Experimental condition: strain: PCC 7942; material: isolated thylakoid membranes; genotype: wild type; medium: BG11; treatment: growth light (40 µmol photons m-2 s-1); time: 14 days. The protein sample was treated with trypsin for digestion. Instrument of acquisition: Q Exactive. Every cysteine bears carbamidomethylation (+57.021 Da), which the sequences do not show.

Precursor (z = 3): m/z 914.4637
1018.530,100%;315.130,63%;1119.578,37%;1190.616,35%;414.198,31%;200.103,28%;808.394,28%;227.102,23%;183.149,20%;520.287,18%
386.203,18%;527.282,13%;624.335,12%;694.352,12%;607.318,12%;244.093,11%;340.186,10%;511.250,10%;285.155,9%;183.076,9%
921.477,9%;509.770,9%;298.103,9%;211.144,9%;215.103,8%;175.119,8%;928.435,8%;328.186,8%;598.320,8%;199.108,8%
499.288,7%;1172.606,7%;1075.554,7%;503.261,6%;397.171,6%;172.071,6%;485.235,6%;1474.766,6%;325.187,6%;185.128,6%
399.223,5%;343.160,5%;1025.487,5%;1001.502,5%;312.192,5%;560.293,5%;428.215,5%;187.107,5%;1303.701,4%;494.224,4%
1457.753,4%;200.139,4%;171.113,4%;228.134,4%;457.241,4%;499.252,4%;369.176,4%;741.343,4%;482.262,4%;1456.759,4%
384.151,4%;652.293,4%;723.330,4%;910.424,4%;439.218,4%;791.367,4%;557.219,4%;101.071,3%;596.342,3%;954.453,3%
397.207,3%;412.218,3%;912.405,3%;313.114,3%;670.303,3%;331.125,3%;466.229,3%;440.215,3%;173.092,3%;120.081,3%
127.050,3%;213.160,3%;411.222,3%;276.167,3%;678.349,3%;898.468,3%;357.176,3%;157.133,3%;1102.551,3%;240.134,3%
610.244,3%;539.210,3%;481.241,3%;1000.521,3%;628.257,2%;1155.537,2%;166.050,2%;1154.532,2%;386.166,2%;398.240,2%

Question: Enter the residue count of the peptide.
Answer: 27 residues long.

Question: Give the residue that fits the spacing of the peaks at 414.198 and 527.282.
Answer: Peak-to-peak difference 113.084; matches leucine or isoleucine (L/I), residue mass 113.084.

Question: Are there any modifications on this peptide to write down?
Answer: Yes, as follows: deamidation on N7.

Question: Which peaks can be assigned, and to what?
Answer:
175.119,y(1) +R
276.167,y(2) +T
520.287,y(4) +PF
607.318,y(5) +S
694.352,y(6) +S
808.394,y(7) +N
921.477,y(8) +I
1018.530,y(9) +P
509.770,y(9) 2+
1119.578,y(10) +T
560.293,y(10) 2+
1190.616,y(11) +A
1303.701,y(12) +L
1474.766,y(14) +GN
200.103,b(2) +AQ
315.130,b(3) +D
414.198,b(4) +V
527.282,b(5) +I
598.320,b(6) +A
928.435,b(10)
1025.487,b(11) +P
1154.532,b(12) +E
503.261,y(4)-NH3
791.367,y(7)-NH3
1000.521,y(9)-H2O
1001.502,y(9)-NH3
1102.551,y(10)-NH3
1172.606,y(11)-H2O
1456.759,y(14)-H2O
898.468,y(17)-H2O 2+
183.076,b(2)-NH3
298.103,b(3)-NH3
397.171,b(4)-NH3
910.424,b(10)-H2O
386.203,a(4)
499.288,a(5)
157.133,int IA-CO
171.113,int IG
172.071,int GN
173.092,int AT
183.149,int PI-CO
185.128,int IA
187.107,int DV-CO
199.108,int TP
200.139,int NL-CO
211.144,int PI
213.160,int VI
215.103,int DV
227.102,int PE
228.134,int NL
244.093,int QD
285.155,int IGN
312.192,int TPI
325.187,int PIN
328.186,int DVI
331.125,int N[Deamidated]GGT
340.186,int PEI
343.160,int QDV
357.176,int IAN[Deamidated]G
386.166,int NSSP
397.207,int PEIG
398.240,int IGNL
399.223,int DVIA
412.218,int PINS
499.252,int PINSS
511.250,int PEIGN
624.335,int PEIGNL
101.071,Imm-Q
120.081,Imm-F
1155.537,b(12) iso1
1457.753,y(14)-H2O iso1

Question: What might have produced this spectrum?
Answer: AQDVIAN[Deamidated]GGTPEIGNLATPINSSPFTR [good]

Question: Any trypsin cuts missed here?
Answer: None were missed.